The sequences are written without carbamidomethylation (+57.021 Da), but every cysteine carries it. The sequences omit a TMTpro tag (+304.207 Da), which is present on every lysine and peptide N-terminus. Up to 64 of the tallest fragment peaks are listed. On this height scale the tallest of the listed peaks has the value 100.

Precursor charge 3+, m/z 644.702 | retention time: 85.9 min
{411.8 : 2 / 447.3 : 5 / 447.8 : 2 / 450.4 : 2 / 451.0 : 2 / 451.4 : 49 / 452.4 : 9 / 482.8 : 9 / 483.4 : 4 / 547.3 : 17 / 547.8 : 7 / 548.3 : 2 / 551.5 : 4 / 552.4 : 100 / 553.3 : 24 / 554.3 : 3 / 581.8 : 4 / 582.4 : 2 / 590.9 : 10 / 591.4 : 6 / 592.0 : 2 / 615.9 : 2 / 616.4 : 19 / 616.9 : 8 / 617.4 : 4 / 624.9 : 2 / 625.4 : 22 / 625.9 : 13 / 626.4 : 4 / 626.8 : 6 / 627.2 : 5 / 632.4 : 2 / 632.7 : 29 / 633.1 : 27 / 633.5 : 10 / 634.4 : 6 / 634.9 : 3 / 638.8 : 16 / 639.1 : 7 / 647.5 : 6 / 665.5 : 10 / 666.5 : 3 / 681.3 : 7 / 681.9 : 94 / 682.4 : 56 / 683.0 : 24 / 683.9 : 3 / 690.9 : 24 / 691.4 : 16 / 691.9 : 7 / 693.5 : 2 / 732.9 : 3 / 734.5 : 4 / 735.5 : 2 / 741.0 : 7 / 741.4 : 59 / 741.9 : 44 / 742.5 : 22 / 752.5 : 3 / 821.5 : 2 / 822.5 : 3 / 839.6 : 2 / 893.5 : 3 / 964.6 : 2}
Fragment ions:
m/z 451.4: y1
m/z 452.4: y1 isotope
m/z 482.8: b7++
m/z 552.4: y2
m/z 553.3: y2 isotope
m/z 590.9: b9++
m/z 625.4: b10-H2O++
m/z 638.8: precursor-H2O+++
m/z 665.5: y3
m/z 666.5: y3 isotope
m/z 681.9: b11-H2O++
m/z 690.9: b11++
m/z 734.5: y4-H2O
m/z 741.4: b12++
m/z 752.5: y4
m/z 821.5: y5-H2O
m/z 839.6: y5
m/z 893.5: b6
m/z 964.6: b7
Sequence: ALGFEAAESSLTK
Certainty: 0.99
Formula: C74[13C]14H144N16[15N]4O27 | Matched intensity: 52% | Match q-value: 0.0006 | Observed mass: 1931.084 Da

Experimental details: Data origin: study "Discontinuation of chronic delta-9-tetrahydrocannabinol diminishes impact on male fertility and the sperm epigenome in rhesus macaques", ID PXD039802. The biological material was derived from Macaca mulatta. Sample conditions: run type: fraction series; material: seminal fluid; mixed conditions: pre-THC, moderate THC, heavy THC and post-discontinuation samples plus pooled reference. The sample was digested using trypsin. MS/MS acquired on Orbitrap Fusion. Low-resolution MS/MS; allow 0.5 m/z on fragment masses.